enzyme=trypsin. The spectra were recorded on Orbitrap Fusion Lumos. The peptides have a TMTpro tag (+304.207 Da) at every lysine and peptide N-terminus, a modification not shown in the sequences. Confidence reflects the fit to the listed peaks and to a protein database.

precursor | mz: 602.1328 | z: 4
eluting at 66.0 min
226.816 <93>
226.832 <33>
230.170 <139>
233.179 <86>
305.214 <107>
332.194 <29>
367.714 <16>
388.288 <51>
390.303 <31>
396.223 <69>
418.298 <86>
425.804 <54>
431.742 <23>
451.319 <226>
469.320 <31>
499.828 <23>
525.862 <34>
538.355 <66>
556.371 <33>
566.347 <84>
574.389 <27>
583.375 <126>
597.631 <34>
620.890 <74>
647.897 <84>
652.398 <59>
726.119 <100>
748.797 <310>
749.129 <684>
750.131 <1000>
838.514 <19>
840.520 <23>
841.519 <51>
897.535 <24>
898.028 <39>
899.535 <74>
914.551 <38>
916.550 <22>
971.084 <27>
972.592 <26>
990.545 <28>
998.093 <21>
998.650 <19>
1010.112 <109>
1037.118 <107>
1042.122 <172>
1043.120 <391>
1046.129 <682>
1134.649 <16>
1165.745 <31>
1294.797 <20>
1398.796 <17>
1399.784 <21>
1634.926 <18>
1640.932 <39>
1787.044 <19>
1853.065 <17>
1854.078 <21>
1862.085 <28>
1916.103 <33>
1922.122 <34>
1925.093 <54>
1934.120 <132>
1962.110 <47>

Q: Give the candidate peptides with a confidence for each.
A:
* LKSLDEIKDK | 0.99

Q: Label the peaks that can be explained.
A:
  305.214 tag ion
  390.303 a1
  418.298 b1
  425.804 b2++
  451.319 y1
  469.320 b3++
  499.828 y3++
  525.862 b4++
  556.371 y4++
  566.347 y2
  583.375 b5++
  597.631 prec-H2O++++
  620.890 y5++
  647.897 b6++
  652.398 b9+++
  998.650 y3
  1165.745 b5
  1294.797 b6

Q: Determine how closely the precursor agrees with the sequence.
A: Since the calculated m/z is 602.1335, the error works out to -1.1 ppm.

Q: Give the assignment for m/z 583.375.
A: You are looking at b5++ at m/z 583.375, which corresponds to the first 5 residues (LKSLD), charge 2+.

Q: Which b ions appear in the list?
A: b1, b2, b3, b4, b5, b6 and b9.